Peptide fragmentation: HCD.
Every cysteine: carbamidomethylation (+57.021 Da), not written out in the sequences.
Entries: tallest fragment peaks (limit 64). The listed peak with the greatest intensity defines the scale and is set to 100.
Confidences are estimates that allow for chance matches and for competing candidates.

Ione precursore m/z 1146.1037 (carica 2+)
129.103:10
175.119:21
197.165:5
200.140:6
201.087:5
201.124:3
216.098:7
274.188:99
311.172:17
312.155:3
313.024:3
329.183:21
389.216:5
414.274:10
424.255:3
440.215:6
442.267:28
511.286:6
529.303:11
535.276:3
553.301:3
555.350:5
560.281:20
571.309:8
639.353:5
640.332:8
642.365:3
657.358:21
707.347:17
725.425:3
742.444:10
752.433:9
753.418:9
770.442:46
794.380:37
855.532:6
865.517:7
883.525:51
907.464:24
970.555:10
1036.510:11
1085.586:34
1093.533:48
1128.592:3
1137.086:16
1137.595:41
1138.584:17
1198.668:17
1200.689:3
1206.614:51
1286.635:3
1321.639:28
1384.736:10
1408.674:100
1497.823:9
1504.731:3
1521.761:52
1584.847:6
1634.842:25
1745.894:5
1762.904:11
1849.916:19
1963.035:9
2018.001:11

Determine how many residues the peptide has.
21 amino acid residues.

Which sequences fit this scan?
KAELSQLISDLGELSFGNDVR
Reliability: very high, 99%

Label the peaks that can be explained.
175.119 -> y1; 200.140 -> b2; 201.087 -> internal AE; 201.124 -> internal LS; 216.098 -> internal SQ; 274.188 -> y2; 311.172 -> b3-H2O; 312.155 -> b3-NH3; 329.183 -> b3; 389.216 -> y3; 414.274 -> a4; 424.255 -> b4-H2O; 442.267 -> b4; 511.286 -> b5-H2O; 529.303 -> b5; 560.281 -> y5; 639.353 -> b6-H2O; 640.332 -> b6-NH3; 657.358 -> b6; 707.347 -> y6; 742.444 -> a7; 752.433 -> b7-H2O; 753.418 -> b7-NH3; 770.442 -> b7; 794.380 -> y7; 855.532 -> a8; 865.517 -> b8-H2O; 883.525 -> b8; 907.464 -> y8; 970.555 -> b9; 1036.510 -> y9; 1085.586 -> b10; 1093.533 -> y10; 1137.086 -> precursor-H2O 2+; 1137.595 -> precursor-NH3 2+; 1198.668 -> b11; 1206.614 -> y11; 1321.639 -> y12; 1384.736 -> b13; 1408.674 -> y13; 1497.823 -> b14; 1504.731 -> y14-NH3; 1521.761 -> y14; 1584.847 -> b15; 1634.842 -> y15; 1762.904 -> y16; 1849.916 -> y17; 1963.035 -> y18; 2018.001 -> b19

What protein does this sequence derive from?
Protein FAM43A (FAM43A, Q8N2R8), residues 350 to 370.

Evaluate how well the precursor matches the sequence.
With a calculated m/z of 1146.0975, the error comes to +5.4 ppm.